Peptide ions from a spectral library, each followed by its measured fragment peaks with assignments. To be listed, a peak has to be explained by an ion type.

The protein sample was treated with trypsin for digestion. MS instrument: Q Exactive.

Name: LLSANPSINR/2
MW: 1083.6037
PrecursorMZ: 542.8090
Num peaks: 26
131.081 70 int. SA-CO
158.092 22 y1-NH3
159.076 81 int. SA
173.128 19 int. LS-CO
175.118 99 y1
183.112 76 int. LS-H2O
186.087 41 int. AN
199.180 978 a2
201.123 57 int. LS
227.175 257 b2
228.135 20 int. IN
296.199 24 b3-H2O
314.208 19 b3
367.235 31 b4-H2O
386.202 57 y7 2+
402.247 25 y3
489.276 50 y4
568.320 24 y5-H2O
569.304 60 y5-NH3
586.329 912 y5
700.372 152 y6
771.410 112 y7
840.440 29 y8-H2O
841.415 24 y8-NH3
858.440 999 y8
971.520 94 y9
Match probability: 99%

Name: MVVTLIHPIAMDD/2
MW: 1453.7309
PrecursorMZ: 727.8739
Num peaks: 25
104.053 182 immonium M
110.071 165 immonium H
134.044 82 y1
157.133 197 int. IA-CO
173.128 44 int. VT-CO
185.128 249 int. IA
197.128 50 int. TL-H2O
201.123 83 int. VT
203.121 999 a2
215.139 62 int. TL
231.116 431 b2
235.119 41 int. HP
249.072 91 y2
413.220 75 b4-H2O
465.282 64 int. TLIH
526.307 42 b5-H2O
528.245 51 int. PIAMD
661.287 155 y6
780.336 49 y7-H2O
798.344 49 y7
911.426 55 y8
1024.507 42 y9
1075.638 57 b10
1125.561 155 y10
1224.627 172 y11
Match probability: 99%